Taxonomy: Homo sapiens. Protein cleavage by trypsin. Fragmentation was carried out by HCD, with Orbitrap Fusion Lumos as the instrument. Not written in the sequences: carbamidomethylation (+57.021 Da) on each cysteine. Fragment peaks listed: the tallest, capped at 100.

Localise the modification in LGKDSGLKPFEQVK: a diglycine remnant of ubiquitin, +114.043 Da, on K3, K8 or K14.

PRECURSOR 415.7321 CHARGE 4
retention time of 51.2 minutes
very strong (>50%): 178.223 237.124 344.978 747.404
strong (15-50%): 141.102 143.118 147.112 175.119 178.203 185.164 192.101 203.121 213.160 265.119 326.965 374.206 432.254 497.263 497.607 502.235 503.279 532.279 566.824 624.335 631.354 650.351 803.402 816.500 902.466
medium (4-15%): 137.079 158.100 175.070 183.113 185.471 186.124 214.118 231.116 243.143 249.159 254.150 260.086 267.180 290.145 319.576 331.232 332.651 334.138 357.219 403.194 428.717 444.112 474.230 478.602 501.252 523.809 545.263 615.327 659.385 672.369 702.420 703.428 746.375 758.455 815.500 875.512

The modification must be on K3, not on K8, to fit y10^2 at 566.824, y11^2 at 624.335 and y7 at 875.512. y1 at 147.112, y6^2 at 374.206 and y6 at 747.404 can be explained by K3 but not by K14. K3 is the site: LGK(gg)DSGLKPFEQVK.

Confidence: 98%
Peak labels:
147.112 y1
503.279 y4
650.351 y5
747.404 y6
374.206 y6^2
875.512 y7
566.824 y10^2
624.335 y11^2
497.263 y12^3
357.219 y3-NH3
243.143 y4-H2O^2
615.327 y11-H2O^2
143.118 a2
260.086 int(DSG)